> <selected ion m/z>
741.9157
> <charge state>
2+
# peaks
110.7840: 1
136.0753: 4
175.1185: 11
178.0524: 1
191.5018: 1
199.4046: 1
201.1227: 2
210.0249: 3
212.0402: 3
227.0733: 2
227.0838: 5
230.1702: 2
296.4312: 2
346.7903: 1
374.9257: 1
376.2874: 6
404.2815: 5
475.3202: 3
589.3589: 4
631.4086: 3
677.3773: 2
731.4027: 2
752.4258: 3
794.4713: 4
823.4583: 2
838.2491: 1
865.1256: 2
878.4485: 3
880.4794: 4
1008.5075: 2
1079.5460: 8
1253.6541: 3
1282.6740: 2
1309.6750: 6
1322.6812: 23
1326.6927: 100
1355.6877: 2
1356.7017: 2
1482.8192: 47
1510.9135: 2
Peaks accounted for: y1 +R = 175.12; y7 = 731.40; y9 +NY = 1008.51; y10 +A = 1079.55; b1 +(tmtpro)-V = 404.28; b2 +A = 475.32; b3 +N = 589.36; b4 +Y = 752.43; b5 +A = 823.46; b6 +G = 880.48; a1 = 376.29; precursor = 1482.82; imm(Y) = 136.08
Leading candidate: (tmtpro)-VANYAGVTVER
How sure: almost certain
Alternatives: none found
Mods: a TMTpro tag on the N-terminus
Calculated monoisotopic mass: 1481.8163 Da
Matched intensity: 36%
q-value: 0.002
Residues whose order the peaks leave open: V7-E10

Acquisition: The proteins were cleaved with trypsin. The peptides were measured on Orbitrap Exploris 480. These are deconvoluted peaks, so an ion of higher charge, the precursor included, can appear at its 1+ m/z.